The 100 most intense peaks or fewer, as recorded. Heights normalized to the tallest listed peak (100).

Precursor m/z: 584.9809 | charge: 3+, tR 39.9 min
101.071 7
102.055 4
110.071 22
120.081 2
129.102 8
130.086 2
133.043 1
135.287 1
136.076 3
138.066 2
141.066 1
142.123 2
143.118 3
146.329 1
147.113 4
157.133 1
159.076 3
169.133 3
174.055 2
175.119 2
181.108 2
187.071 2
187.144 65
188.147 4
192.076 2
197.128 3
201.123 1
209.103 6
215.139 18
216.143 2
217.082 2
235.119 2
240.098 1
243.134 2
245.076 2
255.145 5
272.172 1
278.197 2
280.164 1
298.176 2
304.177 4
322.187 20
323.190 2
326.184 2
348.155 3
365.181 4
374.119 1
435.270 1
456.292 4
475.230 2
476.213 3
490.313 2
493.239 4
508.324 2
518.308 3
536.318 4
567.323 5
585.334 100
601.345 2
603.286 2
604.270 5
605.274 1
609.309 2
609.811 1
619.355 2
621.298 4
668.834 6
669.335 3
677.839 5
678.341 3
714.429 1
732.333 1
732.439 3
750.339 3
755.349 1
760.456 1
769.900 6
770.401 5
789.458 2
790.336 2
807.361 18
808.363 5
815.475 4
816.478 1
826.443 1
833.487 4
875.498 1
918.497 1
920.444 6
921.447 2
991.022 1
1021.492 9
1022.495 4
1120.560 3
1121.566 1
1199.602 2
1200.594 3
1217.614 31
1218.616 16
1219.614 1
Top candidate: TLLAHPVTLGEQQW(diox)K
ID confidence: 0.90
Chemical formula: C79H125N21O24
Matched intensity: 69%
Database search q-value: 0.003
Protein: Ankyrin repeat domain-containing protein 1 (ANKRD1, Q15327)
Residues the ladder does not order: L3-A4
Peak assignments: 101.071 = immonium Q | 102.055 = immonium E | 110.071 = immonium H | 129.102 = y1-H2O | 130.086 = y1-NH3 | 147.113 = y1 | 159.076 = int. GE-CO | 181.108 = int. AH-CO | 187.071 = int. GE | 187.144 = a2 | 188.147 = a2 M+1 | 197.128 = b2-H2O | 201.123 = int. VT | 209.103 = int. AH | 215.139 = b2 | 216.143 = b2 M+1 | 235.119 = int. HP | 280.164 = int. PVT-H2O | 298.176 = int. PVT | 322.187 = int. LAH | 323.190 = int. LAH M+1 | 348.155 = y2-NH3 | 365.181 = y2 | 435.270 = int. LLAH | 475.230 = y3-H2O | 476.213 = y3-NH3 | 493.239 = y3 | 508.324 = a5 | 518.308 = b5-H2O | 536.318 = b5 | 603.286 = y4-H2O | 604.270 = y4-NH3 | 605.274 = y4-NH3 M+1 | 609.309 = y10 2+ | 609.811 = y10 2+ M+1 | 621.298 = y4 | 668.834 = y11-H2O 2+ | 669.335 = y11-H2O 2+ M+1 | 677.839 = y11 2+ | 678.341 = y11 2+ M+1 | 714.429 = b7-H2O | 732.333 = y5-H2O | 732.439 = b7 | 750.339 = y5 | 769.900 = y13 2+ | 770.401 = y13 2+ M+1 | 790.336 = y6-NH3 | 807.361 = y6 | 808.363 = y6 M+1 | 815.475 = b8-H2O | 816.478 = b8-H2O M+1 | 826.443 = y14 2+ | 833.487 = b8 | 920.444 = y7 | 921.447 = y7 M+1 | 1021.492 = y8 | 1022.495 = y8 M+1 | 1120.560 = y9 | 1121.566 = y9 M+1 | 1199.602 = y10-H2O | 1200.594 = y10-NH3 | 1217.614 = y10 | 1218.616 = y10 M+1 | 1219.614 = y10 M+2

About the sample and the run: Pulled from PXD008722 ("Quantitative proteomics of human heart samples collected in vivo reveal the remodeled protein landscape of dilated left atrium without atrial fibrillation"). Origin (species): Homo sapiens. Deep label-free proteomics of cardiac biopsies taken during mitral valve surgery from patients with mitral valve regurgitation and dilated left atrium but no atrial fibrillation, comparing right atrium, left atrium and left ventricle. These runs cover only right atrial biopsies from three individuals, each pre-fractionated into 12 high-pH fractions. Sample conditions: material: right atrium biopsy; clinical group: mitral valve regurgitation; fraction: 4. The digestion used trypsin. Data were collected with HCD fragmentation on Q Exactive.